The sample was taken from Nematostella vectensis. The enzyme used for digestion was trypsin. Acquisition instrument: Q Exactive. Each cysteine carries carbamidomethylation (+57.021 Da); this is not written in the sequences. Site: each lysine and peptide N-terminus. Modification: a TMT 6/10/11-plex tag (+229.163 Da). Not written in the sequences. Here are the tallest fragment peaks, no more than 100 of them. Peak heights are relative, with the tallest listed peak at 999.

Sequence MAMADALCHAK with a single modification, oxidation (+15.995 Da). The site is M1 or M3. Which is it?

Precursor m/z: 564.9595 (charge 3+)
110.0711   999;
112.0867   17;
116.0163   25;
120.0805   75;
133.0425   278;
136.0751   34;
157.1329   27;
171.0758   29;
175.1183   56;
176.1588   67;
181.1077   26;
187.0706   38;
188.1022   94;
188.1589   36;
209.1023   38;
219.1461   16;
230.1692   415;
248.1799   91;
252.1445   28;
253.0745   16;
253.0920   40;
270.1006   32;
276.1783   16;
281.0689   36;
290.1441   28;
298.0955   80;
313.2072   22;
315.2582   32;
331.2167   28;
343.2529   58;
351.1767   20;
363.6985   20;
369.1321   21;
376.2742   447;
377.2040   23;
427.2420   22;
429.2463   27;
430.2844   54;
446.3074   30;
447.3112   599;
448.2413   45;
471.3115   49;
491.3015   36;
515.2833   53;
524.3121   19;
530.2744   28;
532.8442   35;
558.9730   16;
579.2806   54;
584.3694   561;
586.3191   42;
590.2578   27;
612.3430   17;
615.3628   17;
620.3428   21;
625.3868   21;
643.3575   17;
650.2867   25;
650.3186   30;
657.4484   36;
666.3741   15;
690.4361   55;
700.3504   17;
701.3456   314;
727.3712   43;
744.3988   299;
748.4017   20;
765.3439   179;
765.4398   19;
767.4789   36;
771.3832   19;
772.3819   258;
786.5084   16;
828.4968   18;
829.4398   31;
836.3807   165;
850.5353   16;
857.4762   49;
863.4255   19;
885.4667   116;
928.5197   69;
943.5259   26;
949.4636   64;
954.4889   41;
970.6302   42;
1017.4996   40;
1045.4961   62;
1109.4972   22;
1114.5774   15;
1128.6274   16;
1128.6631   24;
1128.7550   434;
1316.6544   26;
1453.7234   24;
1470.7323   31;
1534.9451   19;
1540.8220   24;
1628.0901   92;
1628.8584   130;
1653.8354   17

Checked against b1+ at 377.2040, b2+ at 448.2413 and y10+ at 1316.6544: M1 fits, no fit for M3. The residue carrying it is M1: M[+15.9949]AMADALCHAK.

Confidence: secure
Fragment ions: [(110.0711, "immonium H"), (447.3112, "y2+"), (584.3694, "y3+"), (376.2742, "y1+"), (230.1692, "tag ion"), (701.3456, "b5-CH4SO+"), (744.3988, "y4+"), (133.0425, "immonium C(cam)"), (772.3819, "b6-CH4SO+"), (765.3439, "b5+"), (836.3807, "b6+"), (885.4667, "b7-CH4SO+"), (298.0955, "internal-CH"), (928.5197, "y6+"), (949.4636, "b7+"), (1045.4961, "b8-CH4SO+"), (579.2806, "b3+"), (430.2844, "y2-NH3+"), (515.2833, "b3-CH4SO+"), (857.4762, "y5+"), (448.2413, "b2+"), (727.3712, "y4-NH3+"), (586.3191, "b4-CH4SO+"), (187.0706, "internal-AD"), (209.1023, "internal-HA"), (270.1006, "internal-CH-CO"), (650.3186, "b4+"), (429.2463, "y5++"), (1316.6544, "y10+"), (181.1077, "internal-HA-CO"), (650.2867, "b10-H2O++"), (377.2040, "b1+"), (1109.4972, "b8+"), (369.1321, "internal-CHA"), (1114.5774, "y8+")]